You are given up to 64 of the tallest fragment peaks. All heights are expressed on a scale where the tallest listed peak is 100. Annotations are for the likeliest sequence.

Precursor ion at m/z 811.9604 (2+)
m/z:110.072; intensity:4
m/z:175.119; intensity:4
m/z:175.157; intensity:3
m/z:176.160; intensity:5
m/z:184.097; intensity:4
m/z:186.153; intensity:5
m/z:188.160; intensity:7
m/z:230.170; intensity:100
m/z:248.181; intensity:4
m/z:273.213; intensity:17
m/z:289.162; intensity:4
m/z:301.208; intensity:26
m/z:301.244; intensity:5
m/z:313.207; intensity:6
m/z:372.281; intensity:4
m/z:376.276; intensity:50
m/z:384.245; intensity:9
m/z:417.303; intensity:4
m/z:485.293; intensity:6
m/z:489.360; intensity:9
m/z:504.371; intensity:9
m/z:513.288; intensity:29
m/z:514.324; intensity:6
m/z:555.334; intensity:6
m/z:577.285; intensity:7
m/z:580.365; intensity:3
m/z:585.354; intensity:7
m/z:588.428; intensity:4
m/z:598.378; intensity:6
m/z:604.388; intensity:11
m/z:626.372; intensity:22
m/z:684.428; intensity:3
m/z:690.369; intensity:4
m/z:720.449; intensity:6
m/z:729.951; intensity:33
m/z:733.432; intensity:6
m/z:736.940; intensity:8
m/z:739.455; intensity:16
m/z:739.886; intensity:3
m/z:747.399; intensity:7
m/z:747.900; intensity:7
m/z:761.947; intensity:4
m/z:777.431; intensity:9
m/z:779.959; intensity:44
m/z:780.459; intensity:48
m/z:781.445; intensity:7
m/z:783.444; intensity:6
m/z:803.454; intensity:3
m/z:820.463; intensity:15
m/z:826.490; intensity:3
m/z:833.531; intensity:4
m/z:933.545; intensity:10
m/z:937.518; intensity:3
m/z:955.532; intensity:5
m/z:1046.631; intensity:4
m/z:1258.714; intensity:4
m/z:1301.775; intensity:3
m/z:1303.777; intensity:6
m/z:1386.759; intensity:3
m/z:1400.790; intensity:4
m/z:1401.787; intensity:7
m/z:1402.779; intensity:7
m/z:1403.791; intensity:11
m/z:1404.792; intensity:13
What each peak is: y(1) at 376.276 | y(2) at 604.388 | y(3) at 733.432 | y(4) at 820.463 | y(5) at 933.545 | y(6) at 1046.631 | b(1) at 301.208 | b(3) at 577.285 | b(4) at 690.369 | b(5) at 803.454 | y(8)-CH4SO at 1258.714 | b(2)-CH4SO at 384.245 | b(3)-CH4SO at 513.288 | b(4)-CH4SO at 626.372 | b(5)-CH4SO at 739.455 | b(6)-CH4SO at 826.490 | b(7)-CH4SO at 955.532 | a(1) at 273.213 | prec-CH4SO^2 at 779.959 | cleaved tag at 230.170 | prec-CH4SO^2 M+1 at 780.459
Hits:
#1 [TMT6plex]-AM[Oxidation]EIISEK[Succinyl]K[TMT6plex] [fairly high, 90%]
Precursor error: +3.7 ppm; Intensity explained: 62%; Bond coverage: 7 of 8; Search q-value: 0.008; From protein: Nebulin (Neb, A0A571BF58); Residues: 1946-1954; Precursor neutral mass: 1621.906 Da; Residues whose order the peaks leave open: M2-E3

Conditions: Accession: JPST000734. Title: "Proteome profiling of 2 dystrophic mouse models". The sample is from Mus musculus. The sample: strain: C57BL/6 background; material: tibialis anterior muscle; health: mixed: healthy and Duchenne muscular dystrophy models; time: 16 weeks of age; multiplexed genotypes: wild type, mdx, mdx52 (3 mice each); fraction: IEF fraction 37. Protease used: trypsin. The fragmentation method was HCD, and the measurements were made on Q Exactive.